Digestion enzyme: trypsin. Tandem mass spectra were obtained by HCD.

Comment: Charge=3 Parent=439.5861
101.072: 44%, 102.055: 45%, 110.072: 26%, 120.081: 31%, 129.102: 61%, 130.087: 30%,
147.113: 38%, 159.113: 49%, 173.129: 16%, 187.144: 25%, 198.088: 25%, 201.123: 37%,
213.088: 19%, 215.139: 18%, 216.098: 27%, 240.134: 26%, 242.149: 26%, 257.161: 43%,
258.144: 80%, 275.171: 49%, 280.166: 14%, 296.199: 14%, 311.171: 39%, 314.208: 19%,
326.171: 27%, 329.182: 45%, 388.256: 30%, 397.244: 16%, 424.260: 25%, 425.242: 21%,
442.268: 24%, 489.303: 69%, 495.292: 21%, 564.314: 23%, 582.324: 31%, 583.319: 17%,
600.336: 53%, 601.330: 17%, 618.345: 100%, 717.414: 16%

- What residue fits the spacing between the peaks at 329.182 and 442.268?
  Spacing 113.086 -> leucine or isoleucine (L/I), residue mass 113.084.

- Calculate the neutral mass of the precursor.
  By the relation M = (m/z − 1.00728) × 3, M is 1315.736 Da.

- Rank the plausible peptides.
  QSLLASVETLQK - very strong

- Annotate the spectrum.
  - 101.07: a1
- 102.06: Imm-E
- 129.10: y1-H2O
- 130.09: y1-NH3
- 147.11: y1
- 173.13: SL-CO internal
- 187.14: TL-CO internal
- 198.09: b2-H2O
- 201.12: SL internal
- 215.14: TL internal
- 216.10: b2
- 242.15: LQ internal
- 257.16: y2-H2O
- 258.14: y2-NH3
- 275.17: y2
- 296.20: SLL-H2O internal
- 311.17: b3-H2O
- 314.21: SLL internal
- 329.18: b3
- 388.26: y3
- 424.26: b4-H2O
- 425.24: b4-NH3
- 442.27: b4
- 489.30: y4
- 495.29: b5-H2O
- 582.32: b6-H2O
- 600.34: b6
- 618.35: y5
- 717.41: y6

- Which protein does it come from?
  L-lactate dehydrogenase (U6HPC6), residues 311 to 322 (other genes whose proteins hold it: 1).

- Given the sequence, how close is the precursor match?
  Error +1.3 ppm vs. calculated m/z 439.5855.

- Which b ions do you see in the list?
  b2, b3, b4 and b6.